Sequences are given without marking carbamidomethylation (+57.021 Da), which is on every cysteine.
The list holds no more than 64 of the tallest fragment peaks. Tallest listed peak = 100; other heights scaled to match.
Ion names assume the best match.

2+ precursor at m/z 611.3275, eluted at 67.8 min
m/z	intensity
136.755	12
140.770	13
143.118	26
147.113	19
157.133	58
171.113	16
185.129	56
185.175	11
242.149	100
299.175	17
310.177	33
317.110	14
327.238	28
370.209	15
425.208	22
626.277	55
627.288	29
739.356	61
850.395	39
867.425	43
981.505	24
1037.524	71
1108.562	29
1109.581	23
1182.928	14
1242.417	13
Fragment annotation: 147.113: y(1)+ | 310.177: y(2)+ | 425.208: y(3)+ | 626.277: y(5)+ | 739.356: y(6)+ | 867.425: y(7)+ | 1037.524: y(9)+ | 1108.562: y(10)+ | 185.129: b(2)+ | 242.149: b(3)+ | 850.395: y(7)-NH3+ | 157.133: a(2)+ | 143.118: internal GL-CO | 171.113: internal GL | 317.110: internal SND | 370.209: internal AGLQ
Shortlist: {"LAGLQISNDYK": "high"}
Modifications: none
Formula: C54H88N14O18
Calculated monoisotopic mass: 1220.6401 Da
Precursor mass error: +0.3 ppm
Share of listed intensity explained: 78%
Bonds covered: 9 of 10
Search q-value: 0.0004
Protein: Mitochondrial import receptor subunit TOM40-like protein 1 (BV898_12550, A0A1W0WDI7)

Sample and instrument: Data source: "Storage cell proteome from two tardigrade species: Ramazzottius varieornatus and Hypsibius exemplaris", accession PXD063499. The study's record names Ramazzottius varieornatus and Hypsibius exemplaris. Experimental condition: material: storage cells; treatment: starved 48 h. Digestion: trypsin. Instrument: Orbitrap Exploris 480; fragmentation: HCD.